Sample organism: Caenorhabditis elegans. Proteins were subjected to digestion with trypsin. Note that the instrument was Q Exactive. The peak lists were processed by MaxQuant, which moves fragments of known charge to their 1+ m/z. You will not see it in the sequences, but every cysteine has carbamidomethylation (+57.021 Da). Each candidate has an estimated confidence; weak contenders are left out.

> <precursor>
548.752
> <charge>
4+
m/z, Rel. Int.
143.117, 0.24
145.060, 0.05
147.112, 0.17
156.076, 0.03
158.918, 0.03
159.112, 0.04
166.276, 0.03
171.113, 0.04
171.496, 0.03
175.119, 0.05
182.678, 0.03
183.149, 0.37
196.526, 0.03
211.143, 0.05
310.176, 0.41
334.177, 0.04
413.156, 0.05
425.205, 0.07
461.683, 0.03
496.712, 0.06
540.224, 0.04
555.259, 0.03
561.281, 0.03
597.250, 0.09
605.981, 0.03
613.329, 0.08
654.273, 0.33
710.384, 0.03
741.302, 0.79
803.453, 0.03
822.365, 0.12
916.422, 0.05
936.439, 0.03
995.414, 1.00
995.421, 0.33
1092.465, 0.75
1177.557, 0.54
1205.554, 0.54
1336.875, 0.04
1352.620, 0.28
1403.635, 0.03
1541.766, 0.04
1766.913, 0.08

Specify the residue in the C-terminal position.
It is lysine (K).

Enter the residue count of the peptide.
A total of 19 residues.

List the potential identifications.
GICFHHDQPIFVSGGDDYK
Conf.: 99%

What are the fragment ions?
995.414  b8
741.302  y7
1092.465  b9
1205.554  b10
1177.557  a10
310.176  y2
183.149  internal-PI-CO
654.273  y6
1352.620  b11
143.117  a2
147.112  y1
822.365  y8-H2O
597.250  y5
425.205  y3
145.060  internal-SG
211.143  internal-PI
171.113  b2
334.177  internal-FVS
540.224  y4